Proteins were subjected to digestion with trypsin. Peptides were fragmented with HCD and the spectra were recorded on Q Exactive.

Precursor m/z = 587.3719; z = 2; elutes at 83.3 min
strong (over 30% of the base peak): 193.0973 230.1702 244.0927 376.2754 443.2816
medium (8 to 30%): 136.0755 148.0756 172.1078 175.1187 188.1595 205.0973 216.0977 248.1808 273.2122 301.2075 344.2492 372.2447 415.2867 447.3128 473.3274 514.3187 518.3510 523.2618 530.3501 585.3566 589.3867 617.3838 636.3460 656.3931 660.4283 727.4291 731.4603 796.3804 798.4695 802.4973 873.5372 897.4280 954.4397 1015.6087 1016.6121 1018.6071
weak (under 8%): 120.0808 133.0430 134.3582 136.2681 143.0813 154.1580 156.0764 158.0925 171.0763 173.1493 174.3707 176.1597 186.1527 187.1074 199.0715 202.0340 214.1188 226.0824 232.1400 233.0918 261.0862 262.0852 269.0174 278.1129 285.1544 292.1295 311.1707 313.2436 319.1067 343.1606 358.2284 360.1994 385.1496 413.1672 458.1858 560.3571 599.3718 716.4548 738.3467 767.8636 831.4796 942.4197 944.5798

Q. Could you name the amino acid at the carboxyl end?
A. Residue: lysine (K).

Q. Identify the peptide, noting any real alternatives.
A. [TMT6plex]-AAAAAAAAK[TMT6plex] 0.99

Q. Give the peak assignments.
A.
mz,ion
214.1188,int. AAA
230.1702,intact tag
273.2122,a1
285.1544,int. AAAA
301.2075,b1
344.2492,a2
372.2447,b2
376.2754,y1
415.2867,a3
443.2816,b3
447.3128,y2
514.3187,b4
518.3510,y3
585.3566,b5
589.3867,y4
656.3931,b6
660.4283,y5
727.4291,b7
731.4603,y6
798.4695,b8
802.4973,y7
873.5372,y8

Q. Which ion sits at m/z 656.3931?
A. It is b6 at m/z 656.3931: the first 6 residues (AAAAAA), charge 1+.

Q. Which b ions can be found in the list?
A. b1, b2, b3, b4, b5, b6, b7 and b8.

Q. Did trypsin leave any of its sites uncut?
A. No, none.

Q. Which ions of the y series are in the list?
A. y1, y2, y3, y4, y5, y6, y7 and y8.